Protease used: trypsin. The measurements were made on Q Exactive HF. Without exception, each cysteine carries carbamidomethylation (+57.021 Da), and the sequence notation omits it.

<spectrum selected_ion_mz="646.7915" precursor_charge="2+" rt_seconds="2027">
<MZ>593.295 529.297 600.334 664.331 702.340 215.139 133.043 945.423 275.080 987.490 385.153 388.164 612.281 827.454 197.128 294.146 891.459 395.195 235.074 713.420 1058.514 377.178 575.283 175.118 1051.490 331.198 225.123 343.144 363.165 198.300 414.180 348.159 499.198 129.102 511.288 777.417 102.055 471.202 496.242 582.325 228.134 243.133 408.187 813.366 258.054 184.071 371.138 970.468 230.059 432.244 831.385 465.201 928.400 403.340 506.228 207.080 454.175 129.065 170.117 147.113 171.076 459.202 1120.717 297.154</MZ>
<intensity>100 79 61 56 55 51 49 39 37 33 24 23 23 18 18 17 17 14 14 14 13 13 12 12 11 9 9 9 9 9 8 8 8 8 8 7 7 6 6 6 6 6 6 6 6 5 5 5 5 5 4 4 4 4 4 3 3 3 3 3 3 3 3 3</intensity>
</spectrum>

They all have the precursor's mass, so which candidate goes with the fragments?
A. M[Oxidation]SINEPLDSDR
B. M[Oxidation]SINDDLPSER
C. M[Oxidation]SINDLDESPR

Answer A: M[Oxidation]SINEPLDSDR.

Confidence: confident
Peak labels: 702.340 y6; 945.423 y8; 294.146 y5-H2O^2+; 235.074 b2; 1058.514 y9; 377.178 y3; 175.118 y1; 348.159 b3; 102.055 E immonium; 813.366 y7-H2O; 831.385 y7; 928.400 y8-NH3; 207.080 a2; 171.076 b2-CH4SO
Probably co-isolated: EICNLAPTTM[Oxidation]K [z=2] - 147.113 y1; 243.133 b2; 395.195 y3; 496.242 y4; 593.295 y5; 664.331 y6; 777.417 y7; 891.459 y8; 1051.490 y9